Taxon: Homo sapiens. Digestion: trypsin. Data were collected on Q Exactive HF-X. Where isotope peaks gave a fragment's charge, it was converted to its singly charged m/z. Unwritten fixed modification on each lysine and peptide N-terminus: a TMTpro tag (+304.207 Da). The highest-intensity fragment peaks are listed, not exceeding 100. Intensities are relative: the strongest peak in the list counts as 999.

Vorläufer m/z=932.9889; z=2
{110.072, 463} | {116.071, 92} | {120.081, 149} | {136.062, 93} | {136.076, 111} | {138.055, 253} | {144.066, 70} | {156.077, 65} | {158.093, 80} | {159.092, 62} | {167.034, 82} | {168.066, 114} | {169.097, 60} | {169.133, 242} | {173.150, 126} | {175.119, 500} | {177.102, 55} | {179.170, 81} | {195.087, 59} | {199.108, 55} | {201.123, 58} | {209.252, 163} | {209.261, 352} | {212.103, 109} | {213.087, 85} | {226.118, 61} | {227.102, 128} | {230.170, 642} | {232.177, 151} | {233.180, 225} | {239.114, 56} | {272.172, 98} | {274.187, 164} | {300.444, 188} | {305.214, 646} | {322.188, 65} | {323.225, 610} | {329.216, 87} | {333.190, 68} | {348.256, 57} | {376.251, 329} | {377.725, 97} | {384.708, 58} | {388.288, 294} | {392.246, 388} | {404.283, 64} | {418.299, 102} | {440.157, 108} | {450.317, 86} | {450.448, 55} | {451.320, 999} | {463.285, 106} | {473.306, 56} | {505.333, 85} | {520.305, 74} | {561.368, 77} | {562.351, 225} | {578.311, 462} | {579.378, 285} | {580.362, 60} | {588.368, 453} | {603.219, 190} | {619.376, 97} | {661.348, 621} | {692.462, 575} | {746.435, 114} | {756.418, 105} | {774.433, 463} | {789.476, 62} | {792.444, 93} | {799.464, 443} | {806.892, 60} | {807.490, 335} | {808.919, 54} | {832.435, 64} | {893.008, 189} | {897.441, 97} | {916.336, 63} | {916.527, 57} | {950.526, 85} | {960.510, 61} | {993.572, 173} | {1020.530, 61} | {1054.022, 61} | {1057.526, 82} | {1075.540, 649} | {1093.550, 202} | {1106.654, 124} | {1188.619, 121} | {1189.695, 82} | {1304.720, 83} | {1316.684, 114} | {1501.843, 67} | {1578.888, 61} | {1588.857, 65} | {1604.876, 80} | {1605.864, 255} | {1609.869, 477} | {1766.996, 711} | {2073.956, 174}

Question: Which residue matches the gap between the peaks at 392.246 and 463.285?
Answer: Here the gap is 71.039, a match for alanine (A) with its residue mass of 71.037.

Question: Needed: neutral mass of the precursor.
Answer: Result 1863.963 Da; calc: (m/z − 1.00728) × 2.

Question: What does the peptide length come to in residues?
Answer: Residues: 10.

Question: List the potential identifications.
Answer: SADT[Phospho]LWDIQK (confidence 99%)

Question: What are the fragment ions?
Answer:
mz,ion
451.320,y1
1075.540,b7-H3PO4
305.214,whole tag
661.348,b4-H3PO4
692.462,y3
774.433,b5-H3PO4
578.311,b3
392.246,b1
807.490,y4
579.378,y2
562.351,y2-NH3
993.572,y5
1106.654,y6
1188.619,b8-H3PO4
1316.684,b9-H3PO4
463.285,b2
1304.720,y8-H3PO4
1189.695,y7-H3PO4
561.368,y2-H2O
159.092,imm W
789.476,y4-H2O
960.510,b6-H3PO4

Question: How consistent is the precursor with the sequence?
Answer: m/z (calc) = 932.9887; error = +0.2 ppm.

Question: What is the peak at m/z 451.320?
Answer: m/z 451.320 is identified as y1, representing the last residue (K), charge 1+.

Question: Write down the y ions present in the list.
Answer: y1, y2, y3, y4, y5 and y6.